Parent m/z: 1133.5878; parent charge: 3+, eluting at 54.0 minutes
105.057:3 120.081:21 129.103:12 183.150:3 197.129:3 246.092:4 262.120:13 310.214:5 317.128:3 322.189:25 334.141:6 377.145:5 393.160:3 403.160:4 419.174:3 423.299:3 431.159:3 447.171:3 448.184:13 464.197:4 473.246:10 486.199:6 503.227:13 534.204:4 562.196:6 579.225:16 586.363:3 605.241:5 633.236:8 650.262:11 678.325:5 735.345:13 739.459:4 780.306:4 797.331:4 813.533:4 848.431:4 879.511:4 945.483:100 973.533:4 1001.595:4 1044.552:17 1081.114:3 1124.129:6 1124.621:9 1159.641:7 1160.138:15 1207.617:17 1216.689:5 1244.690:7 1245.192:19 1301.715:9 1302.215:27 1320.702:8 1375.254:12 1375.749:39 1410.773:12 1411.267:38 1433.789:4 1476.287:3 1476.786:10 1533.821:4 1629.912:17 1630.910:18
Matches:
* ADFNMAFNGLASTLGMKPVLLYVPIGGPSDFR [0.99]
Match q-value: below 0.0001
Protein match: Elongation factor G (DVU_0881, Q72DP8)
Position in protein: 140-171
Organism: Nitratidesulfovibrio vulgaris
Explained peaks: {"322.189": "y2", "678.325": "y6", "735.345": "y7", "848.431": "y8", "945.483": "y9", "473.246": "y9 2+", "1044.552": "y10", "1207.617": "y11", "1320.702": "y12", "1433.789": "y13", "1629.912": "y15", "879.511": "y16 2+", "973.533": "y18 2+", "1124.129": "y21 2+", "1159.641": "y22 2+", "1244.690": "y24 2+", "1301.715": "y25 2+", "1375.254": "y26 2+", "1410.773": "y27 2+", "1476.287": "y28 2+", "334.141": "b3", "448.184": "b4", "579.225": "b5", "650.262": "b6", "797.331": "b7", "431.159": "b4-NH3", "562.196": "b5-NH3", "633.236": "b6-NH3", "780.306": "b7-NH3", "197.129": "int(PV)", "246.092": "int(NM)", "262.120": "int(FN)", "310.214": "int(PVL)", "317.128": "int(NMA)", "377.145": "int(DFN)", "393.160": "int(FNM)", "423.299": "int(PVLL)", "464.197": "int(FNMA)", "586.363": "int(PVLLY)", "120.081": "Imm-F", "1160.138": "y22 2+ 13C", "1245.192": "y24 2+ 13C", "1302.215": "y25 2+ 13C", "1476.786": "y28 2+ 13C", "1630.910": "y15 13C"}

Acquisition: Species listed for the study: Nitratidesulfovibrio vulgaris str. Hildenborough and Methanococcus maripaludis S2. The sample: material: whole cells; medium: CCMA medium, anaerobic, 37 °C; time: stationary phase. Digestion protease: trypsin. Acquisition: HCD on Orbitrap Exploris 480.